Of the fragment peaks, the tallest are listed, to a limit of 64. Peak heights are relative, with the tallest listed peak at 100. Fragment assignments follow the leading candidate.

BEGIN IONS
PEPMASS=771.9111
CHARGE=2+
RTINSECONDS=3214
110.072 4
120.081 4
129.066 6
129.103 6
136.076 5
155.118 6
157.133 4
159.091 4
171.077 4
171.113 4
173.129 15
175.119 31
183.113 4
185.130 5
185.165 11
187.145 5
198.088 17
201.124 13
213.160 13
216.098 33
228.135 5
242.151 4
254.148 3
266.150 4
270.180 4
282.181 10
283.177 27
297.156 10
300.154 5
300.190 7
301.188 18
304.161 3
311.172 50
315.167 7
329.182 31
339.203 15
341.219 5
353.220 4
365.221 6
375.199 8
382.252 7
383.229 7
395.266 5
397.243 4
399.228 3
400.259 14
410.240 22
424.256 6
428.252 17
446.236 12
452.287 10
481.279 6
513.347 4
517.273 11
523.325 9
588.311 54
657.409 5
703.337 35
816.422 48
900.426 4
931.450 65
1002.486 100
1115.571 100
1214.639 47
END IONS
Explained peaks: b2 = 129.066, int. LA-CO = 157.133, int. SI-CO = 173.129, y1 = 175.119, int. SI-H2O = 183.113, int. LA = 185.130, int. IV-CO = 185.165, b3-H2O = 198.088, int. SI = 201.124, int. IV = 213.160, b3 = 216.098, int. SIV-H2O = 282.181, int. LAD = 300.154, int. SIV = 300.190, a4 = 301.188, y2 = 304.161, b4-H2O = 311.172, b4 = 329.182, y3 = 375.199, a5 = 400.259, b5-H2O = 410.240, b5 = 428.252, y4 = 446.236, y5 = 517.273, b6-H2O = 523.325, y6 = 588.311, y7 = 703.337, y8 = 816.422, y9 = 931.450, y10 = 1002.486, y11 = 1115.571, y12 = 1214.639
Candidate: GASIVLADIDAAAAER - 0.99
Modifications: none | Formula: C65H111N19O24 | Bonds covered: 14 of 15 | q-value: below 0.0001 | Protein: Short chain dehydrogenase/reductase (FRAAL4034, Q0RIJ2) | Residues: 40-55

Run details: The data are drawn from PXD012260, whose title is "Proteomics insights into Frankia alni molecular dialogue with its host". Species sampled: Frankia alni ACN14a. Recorded for this sample: strain: ACN14a. The digest was prepared with trypsin. Spectra were acquired on Q Exactive.